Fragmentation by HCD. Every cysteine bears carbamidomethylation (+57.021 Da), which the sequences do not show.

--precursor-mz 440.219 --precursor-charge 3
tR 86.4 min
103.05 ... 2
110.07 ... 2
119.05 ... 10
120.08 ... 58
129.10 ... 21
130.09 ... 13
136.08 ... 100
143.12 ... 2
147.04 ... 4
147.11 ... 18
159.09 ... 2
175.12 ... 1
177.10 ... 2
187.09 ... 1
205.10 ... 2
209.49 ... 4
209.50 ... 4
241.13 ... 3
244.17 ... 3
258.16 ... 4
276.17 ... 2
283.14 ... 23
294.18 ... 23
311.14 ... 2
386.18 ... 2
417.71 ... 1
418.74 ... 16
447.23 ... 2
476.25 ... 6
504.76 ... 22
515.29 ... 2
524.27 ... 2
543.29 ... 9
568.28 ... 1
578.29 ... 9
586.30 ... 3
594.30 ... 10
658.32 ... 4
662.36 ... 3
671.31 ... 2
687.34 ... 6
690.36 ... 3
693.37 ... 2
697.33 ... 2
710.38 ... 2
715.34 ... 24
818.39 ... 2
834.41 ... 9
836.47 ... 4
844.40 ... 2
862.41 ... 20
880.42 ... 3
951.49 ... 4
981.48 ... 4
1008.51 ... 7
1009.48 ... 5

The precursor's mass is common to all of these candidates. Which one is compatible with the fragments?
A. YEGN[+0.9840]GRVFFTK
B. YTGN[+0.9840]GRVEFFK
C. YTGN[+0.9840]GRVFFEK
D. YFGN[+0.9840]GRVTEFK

The peptide is YFGN[+0.9840]GRVTEFK (D). b and y ions that find a matching peak: 2 for A, 3 for B, 2 for C and 11 for D.

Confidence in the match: 0.99
Peak annotations:
F immonium 120.08
y1-H2O 129.10
y1-NH3 130.09
Y immonium 136.08
y1 147.11
internal-FG-CO 177.10
internal-FG 205.10
y2-H2O 276.17
a2 283.14
y2 294.18
b2 311.14
internal-GN[+0.9840]GR 386.18
y7++ 418.74
y8++ 476.25
y9++ 504.76
y4 524.27
y10++ 578.29
y7 836.47
y8 951.49
y9 1008.51